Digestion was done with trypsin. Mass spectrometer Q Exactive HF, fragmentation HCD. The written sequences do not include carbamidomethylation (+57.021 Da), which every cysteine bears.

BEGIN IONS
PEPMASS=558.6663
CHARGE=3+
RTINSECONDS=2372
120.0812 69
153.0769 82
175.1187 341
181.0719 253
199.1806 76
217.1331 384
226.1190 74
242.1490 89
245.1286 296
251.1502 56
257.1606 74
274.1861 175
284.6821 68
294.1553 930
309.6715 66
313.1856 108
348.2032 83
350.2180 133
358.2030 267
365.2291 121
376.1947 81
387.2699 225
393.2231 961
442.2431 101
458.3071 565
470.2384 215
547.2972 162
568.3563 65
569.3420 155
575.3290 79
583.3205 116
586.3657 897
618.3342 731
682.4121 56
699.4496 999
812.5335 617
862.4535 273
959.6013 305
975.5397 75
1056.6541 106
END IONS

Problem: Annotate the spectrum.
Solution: 120.0812 (imm. F), 153.0769 (a1), 175.1187 (y1), 181.0719 (b1), 217.1331 (internal PF-CO), 226.1190 (internal PGA), 242.1490 (internal LQ), 245.1286 (internal PF), 257.1606 (y2-NH3), 274.1861 (y2), 294.1553 (b2), 309.6715 (b6++), 313.1856 (internal LQA), 365.2291 (a3), 387.2699 (y3), 393.2231 (b3), 458.3071 (y4), 470.2384 (internal PGAPF), 547.2972 (b5), 569.3420 (y5-NH3), 583.3205 (internal PGAPFL), 586.3657 (y5), 618.3342 (b6), 699.4496 (y6), 812.5335 (y7), 862.4535 (b8), 959.6013 (y8), 975.5397 (b9), 1056.6541 (y9)

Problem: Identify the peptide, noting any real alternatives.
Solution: (carb)-HLVPGAPFLLQALVR (prob. 85%)